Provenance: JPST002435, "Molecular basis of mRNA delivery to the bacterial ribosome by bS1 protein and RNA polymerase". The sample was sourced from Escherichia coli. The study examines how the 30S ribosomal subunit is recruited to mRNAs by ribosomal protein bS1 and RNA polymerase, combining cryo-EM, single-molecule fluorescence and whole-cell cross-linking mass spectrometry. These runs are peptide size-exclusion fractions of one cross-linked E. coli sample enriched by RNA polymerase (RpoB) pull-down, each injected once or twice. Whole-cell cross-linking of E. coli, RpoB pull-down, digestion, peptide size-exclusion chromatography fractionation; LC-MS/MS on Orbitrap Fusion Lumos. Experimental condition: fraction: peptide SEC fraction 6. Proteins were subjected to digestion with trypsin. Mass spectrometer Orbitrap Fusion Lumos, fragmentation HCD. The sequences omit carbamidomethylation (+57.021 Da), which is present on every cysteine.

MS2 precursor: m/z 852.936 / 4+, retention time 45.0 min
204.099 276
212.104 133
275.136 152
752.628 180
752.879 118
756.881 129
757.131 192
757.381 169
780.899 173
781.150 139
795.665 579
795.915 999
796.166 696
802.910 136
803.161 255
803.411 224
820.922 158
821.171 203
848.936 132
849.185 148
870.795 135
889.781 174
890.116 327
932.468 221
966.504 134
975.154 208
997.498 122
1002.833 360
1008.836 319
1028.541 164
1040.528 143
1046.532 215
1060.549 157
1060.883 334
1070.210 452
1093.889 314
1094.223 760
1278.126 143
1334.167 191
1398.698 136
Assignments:
y8	1028.541
y24^3+	932.468
y29^3+	1093.889
b13-H2O	1398.698
y29^3+ M+1	1094.223
What it could be:
- ETPNATWPVHAVITNSTYDGLLYNTDFIKK, probability 0.60
- another sequence or form, probability 0.40